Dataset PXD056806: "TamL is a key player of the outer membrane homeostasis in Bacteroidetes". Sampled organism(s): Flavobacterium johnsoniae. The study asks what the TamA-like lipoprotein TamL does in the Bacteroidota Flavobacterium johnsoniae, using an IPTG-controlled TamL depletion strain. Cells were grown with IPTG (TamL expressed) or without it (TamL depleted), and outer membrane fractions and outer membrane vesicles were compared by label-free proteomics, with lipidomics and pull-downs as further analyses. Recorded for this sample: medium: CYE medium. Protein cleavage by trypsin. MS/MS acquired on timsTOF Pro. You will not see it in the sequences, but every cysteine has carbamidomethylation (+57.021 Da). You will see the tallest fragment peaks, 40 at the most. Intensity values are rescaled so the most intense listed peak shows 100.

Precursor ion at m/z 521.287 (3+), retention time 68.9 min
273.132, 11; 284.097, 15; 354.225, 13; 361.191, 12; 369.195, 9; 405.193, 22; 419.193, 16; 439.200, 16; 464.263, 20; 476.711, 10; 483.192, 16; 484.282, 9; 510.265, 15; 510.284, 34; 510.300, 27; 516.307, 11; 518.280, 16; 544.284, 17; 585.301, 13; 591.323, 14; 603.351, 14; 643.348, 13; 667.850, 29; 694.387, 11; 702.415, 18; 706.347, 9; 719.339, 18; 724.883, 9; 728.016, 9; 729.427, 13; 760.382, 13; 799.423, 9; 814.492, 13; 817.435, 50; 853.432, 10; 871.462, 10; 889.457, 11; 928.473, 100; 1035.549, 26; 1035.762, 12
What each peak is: 702.415 is y6; 817.435 is y7 +D; 1035.549 is y9 +FA; 518.280 is y9 2+; 667.850 is y11 2+ +WL; 724.883 is y12 2+ +N; 799.423 is y7-H2O; 871.462 is y8-NH3; 510.265 is b4-NH3
Match: LNWLFADANKIEK, 90%
Theoretical neutral mass: 1560.8300 Da; Explained intensity: 26%; Cleavages seen: 5 of 12; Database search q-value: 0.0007; Protein match: Phosphoribosylformylglycinamidine synthase (purL, A5FAQ1); Protein positions: 29-41; Observed mass: 1560.839 Da; Residues whose order the peaks leave open: W3-L4, F5-A6, A8-K13